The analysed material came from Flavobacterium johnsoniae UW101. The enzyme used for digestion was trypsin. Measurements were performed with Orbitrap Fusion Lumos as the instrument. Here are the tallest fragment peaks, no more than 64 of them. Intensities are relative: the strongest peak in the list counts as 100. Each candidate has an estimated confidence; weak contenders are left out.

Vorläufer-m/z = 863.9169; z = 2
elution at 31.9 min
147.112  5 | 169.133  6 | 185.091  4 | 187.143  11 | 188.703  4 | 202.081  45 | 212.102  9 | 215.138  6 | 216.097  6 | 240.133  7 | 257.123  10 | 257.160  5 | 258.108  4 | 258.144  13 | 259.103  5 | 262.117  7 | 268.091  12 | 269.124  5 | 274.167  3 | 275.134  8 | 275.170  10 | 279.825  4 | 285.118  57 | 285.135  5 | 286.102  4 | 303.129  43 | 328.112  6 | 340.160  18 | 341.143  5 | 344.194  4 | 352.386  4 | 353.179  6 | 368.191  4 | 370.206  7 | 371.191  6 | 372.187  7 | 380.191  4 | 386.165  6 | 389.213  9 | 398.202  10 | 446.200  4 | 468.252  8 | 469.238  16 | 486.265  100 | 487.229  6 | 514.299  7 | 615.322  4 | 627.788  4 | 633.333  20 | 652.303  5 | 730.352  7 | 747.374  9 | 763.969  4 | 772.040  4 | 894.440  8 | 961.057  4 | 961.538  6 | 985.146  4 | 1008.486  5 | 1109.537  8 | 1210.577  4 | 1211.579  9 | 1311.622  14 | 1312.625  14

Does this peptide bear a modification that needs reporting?
No.

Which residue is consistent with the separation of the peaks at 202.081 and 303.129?
The residue mass of threonine (T) is 101.048, which matches the gap of 101.048.

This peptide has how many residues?
Peptide length = 15 residues.

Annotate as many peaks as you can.
147.112 y1 +K, 275.170 y2 +Q, 389.213 y3 +N, 486.265 y4 +P, 633.333 y5 +F, 747.374 y6 +N, 894.440 y7 +F, 1008.486 y8 +N, 1109.537 y9 +T, 1210.577 y10 +T, 1311.622 y11 +T, 202.081 b2 +SN, 303.129 b3 +T, 257.160 y2-18, 258.144 y2-17, 372.187 y3-17, 468.252 y4-18, 469.238 y4-17, 730.352 y6-17, 285.118 b3-18, 286.102 b3-17, 398.202 b4-18, 275.134 a3, 187.143 int. TI-28, 212.102 int. PN, 215.138 int. TI, 216.097 int. NT, 262.117 int. NF, 340.160 int. PNQ, 487.229 int. FPNQ, 1312.625 y11 13C

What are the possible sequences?
SNTITTTNFNFPNQK
Estimated probability: 99%
Competing matches: none found

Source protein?
Phosphoribosylaminoimidazole-succinocarboxamide synthase (purC, A5FGB9), residues 2 to 16.

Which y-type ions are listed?
y1, y2, y3, y4, y5, y6, y7, y8, y9, y10 and y11.

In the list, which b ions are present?
b2 and b3.